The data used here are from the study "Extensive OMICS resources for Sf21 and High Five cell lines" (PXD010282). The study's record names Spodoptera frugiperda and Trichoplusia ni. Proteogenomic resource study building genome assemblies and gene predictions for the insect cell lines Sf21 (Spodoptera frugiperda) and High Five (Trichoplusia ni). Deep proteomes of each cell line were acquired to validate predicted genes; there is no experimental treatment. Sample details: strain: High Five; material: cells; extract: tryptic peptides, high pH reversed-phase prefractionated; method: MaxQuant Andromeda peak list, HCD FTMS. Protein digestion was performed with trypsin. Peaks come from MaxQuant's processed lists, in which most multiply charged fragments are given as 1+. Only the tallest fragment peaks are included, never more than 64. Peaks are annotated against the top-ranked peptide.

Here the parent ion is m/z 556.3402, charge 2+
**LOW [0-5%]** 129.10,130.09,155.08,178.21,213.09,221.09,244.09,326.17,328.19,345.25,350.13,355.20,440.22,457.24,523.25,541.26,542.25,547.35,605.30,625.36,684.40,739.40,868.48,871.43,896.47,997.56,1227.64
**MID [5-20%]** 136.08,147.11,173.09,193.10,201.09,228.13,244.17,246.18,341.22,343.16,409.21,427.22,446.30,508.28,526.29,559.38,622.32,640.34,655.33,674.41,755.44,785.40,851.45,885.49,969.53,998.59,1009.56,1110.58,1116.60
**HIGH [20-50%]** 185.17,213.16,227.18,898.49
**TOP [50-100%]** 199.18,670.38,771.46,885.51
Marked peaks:
129.10: y1-H2O
130.09: y1-NH3
147.11: y1
199.18: a2
213.09: PD internal
227.18: b2
228.13: LN internal
246.18: y2
326.17: PDL internal
341.22: b3
345.25: y3
427.22: PDLT internal
440.22: LNPD internal
446.30: y4
526.29: PDLTV internal
559.38: y5
625.36: PDLTVV internal
674.41: y6
771.46: y7
868.48: y8-NH3
885.51: y8
998.59: y9
Best candidate: LLNPDLTVVK
Confidence: near certain
Competing matches: -
Formula: C51H90N12O15 | Calculated mass: 1110.6649 Da | Intensity explained: 47% | Measured neutral mass: 1110.666 Da | Order not shown by the fragments: none